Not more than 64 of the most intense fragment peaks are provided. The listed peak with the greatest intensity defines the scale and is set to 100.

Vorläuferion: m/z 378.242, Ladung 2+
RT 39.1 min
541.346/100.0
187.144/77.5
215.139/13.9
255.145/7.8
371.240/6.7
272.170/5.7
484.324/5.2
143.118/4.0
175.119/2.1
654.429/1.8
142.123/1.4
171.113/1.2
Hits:
* TLGLVPR (firm)
Mods: none
Chemical formula: C34H62N10O9
Peak identities: 175.119: y1 | 272.170: y2 | 371.240: y3 | 484.324: y4 | 541.346: y5 | 654.429: y6 | 215.139: b2 | 255.145: y2-NH3 | 187.144: a2 | 143.118: internal LG-CO | 171.113: internal LG

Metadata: The analysed material came from Homo sapiens. Digestion: trypsin. Dissociation method: HCD.